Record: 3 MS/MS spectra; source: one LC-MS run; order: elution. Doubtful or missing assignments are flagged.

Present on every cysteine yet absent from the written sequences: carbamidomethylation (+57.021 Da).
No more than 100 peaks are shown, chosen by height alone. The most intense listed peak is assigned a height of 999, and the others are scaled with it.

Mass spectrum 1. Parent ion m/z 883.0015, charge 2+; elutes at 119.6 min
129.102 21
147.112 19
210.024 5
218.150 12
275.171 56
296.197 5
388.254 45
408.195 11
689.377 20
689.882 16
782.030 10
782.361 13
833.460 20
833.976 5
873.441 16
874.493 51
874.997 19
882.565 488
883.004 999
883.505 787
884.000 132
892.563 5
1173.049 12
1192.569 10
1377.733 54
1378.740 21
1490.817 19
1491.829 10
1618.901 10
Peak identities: y1 +K at 147.112, y2 +A at 218.150, y3 +G at 275.171, y4 +L at 388.254, y9 at 873.441, y16 2+ at 833.460, b3 +VPV at 296.197, b8 at 892.563, b13 at 1377.733, b13 2+ at 689.377, b14 +L at 1490.817, b16 +GA at 1618.901, y1-H2O at 129.102, precursor-NH3 2+ at 874.493, precursor 2+ at 883.004, b13 2+ M+1 at 689.882, precursor-NH3 2+ M+1 at 874.997, precursor 2+ M+1 at 883.505, precursor 2+ M+2 at 884.000, b13 M+1 at 1378.740, b14 M+1 at 1491.829
First choice: VPVVVRLEGNNAELGAK - very likely
Monoisotopic mass: 1763.9894 Da
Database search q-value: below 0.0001

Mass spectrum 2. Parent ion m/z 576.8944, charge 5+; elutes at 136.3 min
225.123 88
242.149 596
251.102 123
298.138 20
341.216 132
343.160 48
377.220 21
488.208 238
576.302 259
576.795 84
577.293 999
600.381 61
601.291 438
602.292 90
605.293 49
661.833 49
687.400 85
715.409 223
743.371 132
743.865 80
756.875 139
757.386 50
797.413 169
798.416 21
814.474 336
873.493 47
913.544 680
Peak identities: y11 2+ at 605.293, y12 2+ +L at 661.833, y13 2+ +Y at 743.371, b4 at 488.208, b5 +L at 601.291, b7 +PV at 797.413, b5 M+1 at 602.292, b7 M+1 at 798.416
First choice: RTDDLPVVGSQNLYLTGHDEVHSISK - long shot; or RTDDLPVVGSQNLYLTGHDEVHSLSK - long shot
These differ only by I and L, which have the same mass.

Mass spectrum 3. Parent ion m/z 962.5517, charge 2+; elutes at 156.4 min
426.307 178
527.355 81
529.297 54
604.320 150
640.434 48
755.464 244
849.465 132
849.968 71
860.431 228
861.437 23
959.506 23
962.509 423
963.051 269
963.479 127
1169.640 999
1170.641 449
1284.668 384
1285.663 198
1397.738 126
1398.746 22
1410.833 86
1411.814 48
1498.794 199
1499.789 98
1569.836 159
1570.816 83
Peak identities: y5 at 604.320, y8 +GAQ at 860.431, y9 +V at 959.506, y11 +PL at 1169.640, y12 +D at 1284.668, y13 +I at 1397.738, y14 +T at 1498.794, y15 +A at 1569.836, y16 2+ +K at 849.465, b4 at 426.307, b5 +T at 527.355, b6 +I at 640.434, b7 +D at 755.464, y16 2+ M+1 at 849.968, y8 M+1 at 861.437, y11 M+1 at 1170.641, y12 M+1 at 1285.663, y13 M+1 at 1398.746, y14 M+1 at 1499.789
First choice: ILKATIDPLVGAQPFQGR - toss-up; or IIKATIDPLVGAQPFQGR - toss-up
These differ only by I and L, which have the same mass.

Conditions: The specimen is from Pseudomonas putida KT2440. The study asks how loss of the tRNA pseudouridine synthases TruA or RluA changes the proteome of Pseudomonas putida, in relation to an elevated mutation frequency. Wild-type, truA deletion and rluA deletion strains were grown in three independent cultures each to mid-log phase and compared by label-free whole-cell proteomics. Sample conditions: strain: PaW85 (KT2440 isogenic); material: whole cells; genotype: rluA deletion; medium: M9 glucose + casamino acids; time: mid-log phase. The protease here was trypsin. Source instrument: LTQ Orbitrap XL.